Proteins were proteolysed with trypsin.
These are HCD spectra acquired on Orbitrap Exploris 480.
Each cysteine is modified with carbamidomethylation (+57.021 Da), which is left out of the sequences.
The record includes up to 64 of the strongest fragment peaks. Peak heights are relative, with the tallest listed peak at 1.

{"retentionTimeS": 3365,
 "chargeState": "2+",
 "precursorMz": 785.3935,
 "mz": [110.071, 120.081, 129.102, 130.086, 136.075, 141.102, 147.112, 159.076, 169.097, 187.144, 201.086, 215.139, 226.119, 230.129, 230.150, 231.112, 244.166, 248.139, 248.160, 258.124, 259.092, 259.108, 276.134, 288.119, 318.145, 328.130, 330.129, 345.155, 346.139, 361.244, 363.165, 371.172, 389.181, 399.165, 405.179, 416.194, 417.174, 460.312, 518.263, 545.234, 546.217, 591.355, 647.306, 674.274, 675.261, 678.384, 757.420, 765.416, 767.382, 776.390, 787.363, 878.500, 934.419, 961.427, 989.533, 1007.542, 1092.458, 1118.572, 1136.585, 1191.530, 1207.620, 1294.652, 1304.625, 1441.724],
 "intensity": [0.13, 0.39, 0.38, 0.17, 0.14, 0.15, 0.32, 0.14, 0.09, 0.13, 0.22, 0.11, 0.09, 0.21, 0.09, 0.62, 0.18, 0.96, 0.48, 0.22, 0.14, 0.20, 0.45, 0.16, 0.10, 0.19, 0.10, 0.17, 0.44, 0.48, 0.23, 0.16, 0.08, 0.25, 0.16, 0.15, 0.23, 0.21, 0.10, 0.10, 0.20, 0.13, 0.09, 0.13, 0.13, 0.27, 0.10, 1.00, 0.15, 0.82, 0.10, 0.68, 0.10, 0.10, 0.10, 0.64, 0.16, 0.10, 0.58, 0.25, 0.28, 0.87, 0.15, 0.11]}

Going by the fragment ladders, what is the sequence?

Precursor m/z = 785.3935, charge = 2+, neutral mass = 1568.772 Da.

For the y series, read from the C-terminus and start from water plus a proton (19.018):
y1 147.112: +128.094 = K
y2 248.160: +101.048 = T
y3 361.244: +113.084 = L/I
y4 460.312: +99.068 = V
y5 591.355: +131.043 = M
y6 678.384: +87.029 = S
y7 765.416: +87.032 = S
y8 878.500: +113.084 = L/I
y9 1007.542: +129.042 = E
y10 1136.585: +129.043 = E
y11 1207.620: +71.035 = A
y12 1294.652: +87.032 = S
y13 1441.724: +147.072 = F
Between the last y ion and the whole peptide (MH+): 128.06 = Q

b series (read from the N-terminus; start 1.007, a proton):
b2 276.134: +275.127 = a gap consistent with F + Q, or K + M(+15.99)
b3 363.165: +87.031 = S

QFSAEEISSMVLTK, calculated mass 1568.776 Da, is the peptide that was matched. The mass differences alone cannot distinguish L from I.

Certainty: 99%
Fragment ions:
- 765.416: y7
- 248.139: a2
- 1294.652: y12
- 776.390: prec-H2O++
- 878.500: y8
- 1007.542: y9
- 1136.585: y10
- 361.244: y3
- 248.160: y2
- 276.134: b2
- 346.139: b3-NH3
- 120.081: imm. F
- 129.102: y1-H2O
- 147.112: y1
- 1207.620: y11
- 678.384: y6
- 1191.530: b11-H2O
- 363.165: b3
- 417.174: b4-NH3
- 258.124: b2-H2O
- 201.086: internal AE
- 460.312: y4
- 546.217: b5-NH3
- 259.108: b2-NH3
- 130.086: y1-NH3
- 345.155: b3-H2O
- 288.119: internal SAE
- 405.179: internal SSMV
- 1092.458: b10-H2O
- 416.194: b4-H2O
- 1304.625: b12-H2O
- 159.076: internal SA
- 259.092: internal EE
- 674.274: b6-H2O
- 591.355: y5
- 187.144: internal LT-CO
- 675.261: b6-NH3
- 1441.724: y13
- 215.139: internal LT
- 787.363: b7-H2O
- 318.145: internal SMV
- 1118.572: y10-H2O
- 961.427: b9-H2O
- 330.129: internal AEE
- 545.234: b5-H2O
- 989.533: y9-H2O
- 230.150: y2-H2O